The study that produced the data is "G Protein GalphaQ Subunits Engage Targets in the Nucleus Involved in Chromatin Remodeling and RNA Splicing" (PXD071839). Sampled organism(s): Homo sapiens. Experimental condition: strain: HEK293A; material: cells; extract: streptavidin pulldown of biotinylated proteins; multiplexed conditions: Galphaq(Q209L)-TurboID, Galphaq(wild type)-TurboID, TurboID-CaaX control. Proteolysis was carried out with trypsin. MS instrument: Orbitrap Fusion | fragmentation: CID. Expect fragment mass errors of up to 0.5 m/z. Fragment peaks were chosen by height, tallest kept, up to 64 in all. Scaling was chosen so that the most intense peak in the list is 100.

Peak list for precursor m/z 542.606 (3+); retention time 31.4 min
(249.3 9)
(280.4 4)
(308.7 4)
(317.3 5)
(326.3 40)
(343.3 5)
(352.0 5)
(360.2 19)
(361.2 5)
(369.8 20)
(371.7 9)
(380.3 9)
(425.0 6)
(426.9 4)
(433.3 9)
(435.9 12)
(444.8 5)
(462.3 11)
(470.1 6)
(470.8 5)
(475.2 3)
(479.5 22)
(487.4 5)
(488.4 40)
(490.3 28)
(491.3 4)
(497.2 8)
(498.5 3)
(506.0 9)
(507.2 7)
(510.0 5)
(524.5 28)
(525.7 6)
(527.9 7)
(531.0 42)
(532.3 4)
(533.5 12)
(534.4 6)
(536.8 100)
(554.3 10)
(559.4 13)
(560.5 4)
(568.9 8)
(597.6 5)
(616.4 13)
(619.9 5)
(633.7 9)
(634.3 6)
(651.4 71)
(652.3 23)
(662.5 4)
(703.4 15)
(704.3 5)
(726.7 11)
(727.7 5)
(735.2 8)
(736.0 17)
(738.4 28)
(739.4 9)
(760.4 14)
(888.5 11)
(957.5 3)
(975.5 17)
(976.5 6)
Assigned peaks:
m/z 360.2: y3
m/z 249.3: y4++
m/z 554.3: y5
m/z 651.4: y6
m/z 326.3: y6++
m/z 738.4: y7
m/z 369.8: y7++
m/z 506.0: y10++
m/z 568.9: y12++
m/z 597.6: y13++
m/z 433.3: b1
m/z 490.3: b2
m/z 559.4: b3
m/z 616.4: b4
m/z 703.4: b5
m/z 760.4: b6
m/z 888.5: b7
m/z 444.8: b7++
m/z 975.5: b8
m/z 488.4: b8++
m/z 662.5: b12++
m/z 726.7: b13++
m/z 343.3: y3-NH3
m/z 435.9: b7-H2O++
m/z 957.5: b8-H2O
m/z 479.5: b8-H2O++
m/z 527.9: b9-H2O++
m/z 462.3: a2 or y9++
m/z 361.2: y3 13C
m/z 491.3: b2 13C
m/z 560.5: b3 13C
m/z 652.3: y6 13C
m/z 704.3: b5 13C
m/z 739.4: y7 13C
m/z 976.5: b8 13C
Candidates, best first:
1. [TMTpro]-QGS[Dehydrated]GSGQSPGHGQR | 0.85
Formula: C59[13C]7H105N23[15N]2O23
Matched intensity: 60%
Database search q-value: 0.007
Protein: Hornerin (HRNR, Q86YZ3)
Neutral mass: 1624.796 Da